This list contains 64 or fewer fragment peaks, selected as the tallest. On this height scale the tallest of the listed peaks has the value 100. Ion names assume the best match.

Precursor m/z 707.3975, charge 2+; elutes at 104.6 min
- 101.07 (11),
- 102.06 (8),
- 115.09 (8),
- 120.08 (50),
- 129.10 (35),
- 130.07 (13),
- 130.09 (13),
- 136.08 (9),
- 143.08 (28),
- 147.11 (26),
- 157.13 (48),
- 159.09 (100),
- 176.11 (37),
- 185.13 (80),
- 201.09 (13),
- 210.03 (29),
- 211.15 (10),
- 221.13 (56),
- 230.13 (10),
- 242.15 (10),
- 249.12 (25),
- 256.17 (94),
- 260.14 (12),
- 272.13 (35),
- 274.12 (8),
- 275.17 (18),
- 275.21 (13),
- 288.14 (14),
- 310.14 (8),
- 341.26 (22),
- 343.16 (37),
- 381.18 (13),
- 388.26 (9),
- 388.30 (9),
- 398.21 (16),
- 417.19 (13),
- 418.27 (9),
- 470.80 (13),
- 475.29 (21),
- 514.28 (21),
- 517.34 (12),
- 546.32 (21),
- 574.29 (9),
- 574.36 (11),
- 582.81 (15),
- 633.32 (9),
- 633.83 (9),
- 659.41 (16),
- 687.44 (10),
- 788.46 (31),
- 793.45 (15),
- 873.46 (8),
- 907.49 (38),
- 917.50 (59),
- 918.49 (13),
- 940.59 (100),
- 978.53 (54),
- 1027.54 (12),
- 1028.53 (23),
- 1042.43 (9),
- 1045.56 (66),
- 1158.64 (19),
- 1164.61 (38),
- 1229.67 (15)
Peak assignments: {"y1": 147.11, "y3": 275.17, "y4": 388.26, "y5": 475.29, "y6": 546.32, "y7": 659.41, "y8": 788.46, "y9": 917.50, "y10": 1045.56, "y11": 1158.64, "y12": 1229.67, "b2": 185.13, "b3": 256.17, "y1-H2O": 129.10, "y1-NH3": 130.09, "y10-H2O": 1027.54, "y10-NH3": 1028.53, "y10-H2O(2+)": 514.28, "a2": 157.13, "int(LGA)": 242.15, "immonium Q": 101.07, "immonium E": 102.06}
Peptide matches:
#1 LAAIQEELASLGAK: 90%
Modifications: none
Chemical formula: C62H108N16O21
Error: -5.0 ppm
Share of listed intensity explained: 41%
Backbone bonds with an ion: 11 of 13
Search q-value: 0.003
Measured neutral mass: 1412.780 Da
Probably mixed in: AAEAMPGVIGVLTGK (2+, m/z 707.39): b2 143.08, b3 272.13, b4 343.16, y4 418.27, y5 517.34, y6 574.36, y10 940.59

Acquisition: The peptides result from digestion with trypsin. MS instrument: Q Exactive.